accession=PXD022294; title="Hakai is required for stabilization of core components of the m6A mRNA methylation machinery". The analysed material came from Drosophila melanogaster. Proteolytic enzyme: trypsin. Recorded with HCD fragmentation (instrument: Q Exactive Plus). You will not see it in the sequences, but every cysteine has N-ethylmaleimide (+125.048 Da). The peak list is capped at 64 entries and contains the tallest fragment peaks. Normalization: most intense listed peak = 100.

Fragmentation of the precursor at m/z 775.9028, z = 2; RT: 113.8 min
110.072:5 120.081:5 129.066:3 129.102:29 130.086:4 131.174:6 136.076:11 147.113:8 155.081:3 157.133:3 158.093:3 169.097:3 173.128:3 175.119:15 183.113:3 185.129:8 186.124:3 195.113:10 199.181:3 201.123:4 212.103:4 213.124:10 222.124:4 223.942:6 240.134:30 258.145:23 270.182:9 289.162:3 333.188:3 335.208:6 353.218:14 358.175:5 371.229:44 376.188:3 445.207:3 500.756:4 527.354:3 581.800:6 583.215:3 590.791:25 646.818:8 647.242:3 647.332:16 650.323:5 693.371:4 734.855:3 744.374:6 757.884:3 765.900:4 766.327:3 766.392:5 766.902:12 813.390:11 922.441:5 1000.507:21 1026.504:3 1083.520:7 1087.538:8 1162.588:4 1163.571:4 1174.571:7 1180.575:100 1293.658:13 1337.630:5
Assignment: EKLPGNVYTWTSR
ID confidence: very strong
Molecular formula: C70H107N19O21; Intensity explained: 56%; Bonds covered: 7 of 12; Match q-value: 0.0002; Protein's organism: Drosophila melanogaster; Stretches of unproven order: E1-K2, N6-V7, T9-S12
Assignments: 175.119 [y1 +R] | 650.323 [y5] | 813.390 [y6 +Y] | 1026.504 [y8 +NV] | 1083.520 [y9 +G] | 1180.575 [y10 +P] | 590.791 [y10(2+)] | 1293.658 [y11 +L] | 647.332 [y11(2+)] | 258.145 [b2 +EK] | 371.229 [b3 +L] | 158.093 [y1-NH3] | 240.134 [b2-H2O] | 353.218 [b3-H2O] | 766.902 [precursor-H2O(2+)] | 155.081 [internal PG] | 136.076 [imm(Y)]